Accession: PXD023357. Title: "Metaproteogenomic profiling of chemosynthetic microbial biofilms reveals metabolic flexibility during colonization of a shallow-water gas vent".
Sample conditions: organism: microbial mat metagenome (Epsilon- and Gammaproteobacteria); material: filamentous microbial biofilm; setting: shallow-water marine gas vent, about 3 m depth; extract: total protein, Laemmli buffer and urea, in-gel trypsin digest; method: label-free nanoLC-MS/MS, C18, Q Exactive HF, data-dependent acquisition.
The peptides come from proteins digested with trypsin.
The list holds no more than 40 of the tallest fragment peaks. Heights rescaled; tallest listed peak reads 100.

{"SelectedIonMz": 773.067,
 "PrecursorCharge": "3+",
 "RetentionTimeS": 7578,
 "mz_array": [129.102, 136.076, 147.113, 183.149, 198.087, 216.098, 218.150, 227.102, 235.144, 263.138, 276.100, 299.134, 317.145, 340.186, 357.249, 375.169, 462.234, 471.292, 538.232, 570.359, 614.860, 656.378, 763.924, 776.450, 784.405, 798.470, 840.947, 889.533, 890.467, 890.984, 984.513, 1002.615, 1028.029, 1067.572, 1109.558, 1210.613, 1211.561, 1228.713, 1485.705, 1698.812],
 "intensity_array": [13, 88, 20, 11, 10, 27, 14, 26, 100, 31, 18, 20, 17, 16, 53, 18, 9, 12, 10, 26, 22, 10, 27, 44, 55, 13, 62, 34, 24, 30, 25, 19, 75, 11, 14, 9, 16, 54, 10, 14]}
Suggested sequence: VYSGMVIGESARPGDLDVNPLK
Probability correct: 70%
Not ruled out: VYAGM[Oxidation]VIGESARPGDLDVNPLK - 30%
The fragments do not clearly separate these candidates.
Fragment annotation for the leading candidate: y(1)-18 = 129.10; Y immonium = 136.08; y(1) = 147.11; a(2) = 235.14; b(2) = 263.14; SGM internal = 276.10; y(3) = 357.25; SGMV internal = 375.17; y(4) = 471.29; b(5) = 538.23; y(5) = 570.36; y(15)^2 = 784.41; y(7) = 798.47; y(16)^2 = 840.95; y(19)^2 = 984.51; y(20)^2 = 1028.03; y(10) = 1067.57; y(21)^2 = 1109.56